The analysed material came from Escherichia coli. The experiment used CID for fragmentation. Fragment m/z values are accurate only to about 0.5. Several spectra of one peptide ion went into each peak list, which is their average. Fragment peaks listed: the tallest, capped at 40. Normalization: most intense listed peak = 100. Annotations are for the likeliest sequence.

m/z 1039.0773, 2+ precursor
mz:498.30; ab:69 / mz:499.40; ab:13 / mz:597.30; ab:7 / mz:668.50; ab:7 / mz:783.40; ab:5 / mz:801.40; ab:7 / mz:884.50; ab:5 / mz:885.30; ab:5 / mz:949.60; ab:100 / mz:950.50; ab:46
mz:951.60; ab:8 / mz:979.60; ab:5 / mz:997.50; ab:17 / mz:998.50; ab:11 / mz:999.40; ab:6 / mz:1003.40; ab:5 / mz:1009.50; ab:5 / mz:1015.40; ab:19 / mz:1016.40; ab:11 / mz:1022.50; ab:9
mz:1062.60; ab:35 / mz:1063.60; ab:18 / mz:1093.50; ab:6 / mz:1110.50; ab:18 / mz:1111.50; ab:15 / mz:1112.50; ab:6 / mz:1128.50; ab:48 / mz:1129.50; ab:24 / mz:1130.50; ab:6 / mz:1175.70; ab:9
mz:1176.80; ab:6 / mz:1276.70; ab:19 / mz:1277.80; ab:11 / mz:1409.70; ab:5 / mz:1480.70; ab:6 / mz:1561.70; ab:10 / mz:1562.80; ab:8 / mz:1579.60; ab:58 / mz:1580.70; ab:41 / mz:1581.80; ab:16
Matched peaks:
- 498.30: y4
- 597.30: y5 +V
- 668.50: y6 +A
- 949.60: y9 +PAL
- 1062.60: y10 +L
- 1175.70: y11 +L
- 1276.70: y12 +T
- 801.40: b9
- 1015.40: b11 +TL
- 1128.50: b12 +L
- 1409.70: b15 +PAL
- 1480.70: b16 +A
- 1579.60: b17 +V
- 783.40: b9-H2O
- 884.50: b10-H2O
- 997.50: b11-H2O
- 1110.50: b12-H2O
- 1561.70: b17-H2O
- 499.40: y4 isotope
- 950.50: y9 isotope
- 1016.40: b11 isotope
- 1063.60: y10 isotope
- 1129.50: b12 isotope
- 1176.80: y11 isotope
- 1277.80: y12 isotope
- 1580.70: b17 isotope
Likeliest peptide: NMVAAGSGITLLPALAVPPER, 0.90
Modified residues: none
Monoisotopic mass: 2076.1401 Da
Explained intensity: 85%
Stretches of unproven order: N1-I9, P13-L15, P18-R21